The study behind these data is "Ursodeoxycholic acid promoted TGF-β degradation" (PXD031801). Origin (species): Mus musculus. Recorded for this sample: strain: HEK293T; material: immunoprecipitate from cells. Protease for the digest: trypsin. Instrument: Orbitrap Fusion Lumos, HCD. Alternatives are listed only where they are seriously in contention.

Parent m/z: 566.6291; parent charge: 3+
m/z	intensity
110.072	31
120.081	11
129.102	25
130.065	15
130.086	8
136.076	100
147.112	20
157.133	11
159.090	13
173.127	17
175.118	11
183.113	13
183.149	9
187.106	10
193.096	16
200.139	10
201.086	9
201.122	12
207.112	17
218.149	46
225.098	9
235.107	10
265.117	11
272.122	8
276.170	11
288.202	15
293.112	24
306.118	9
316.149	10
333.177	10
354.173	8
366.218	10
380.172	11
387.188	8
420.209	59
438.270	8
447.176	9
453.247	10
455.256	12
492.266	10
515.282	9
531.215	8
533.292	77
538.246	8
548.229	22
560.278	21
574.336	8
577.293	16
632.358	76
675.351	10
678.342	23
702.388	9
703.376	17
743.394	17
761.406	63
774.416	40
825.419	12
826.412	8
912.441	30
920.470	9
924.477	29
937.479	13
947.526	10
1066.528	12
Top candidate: FKQVAEAYEVLSDAK - 0.99
PTMs: none
Formula: C77H120N18O25
Calculated monoisotopic mass: 1696.8672 Da
Error: -1.0 ppm
Bond coverage: 11 of 14
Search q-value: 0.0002
Source protein: DnaJ homolog subfamily B member 6 (Dnajb6, O54946)
Protein positions: 46-60
Stretches of unproven order: F1-K2, Q3-A5
Assigned peaks: 147.112 is y1, 218.149 is y2, 333.177 is y3, 420.209 is y4, 533.292 is y5, 632.358 is y6, 761.406 is y7, 924.477 is y8, 276.170 is b2, 574.336 is b5, 703.376 is b6, 774.416 is b7, 937.479 is b8, 1066.528 is b9, 129.102 is y1-H2O, 130.086 is y1-NH3, 200.139 is y2-H2O, 201.122 is y2-NH3, 316.149 is y3-NH3, 515.282 is y5-H2O, 743.394 is y7-H2O, 201.086 is internal AE, 207.112 is internal AY-CO, 235.107 is internal AY, 265.117 is internal YE-CO, 272.122 is internal AEA, 293.112 is internal YE, 387.188 is internal LSDA, 120.081 is immonium F, 136.076 is immonium Y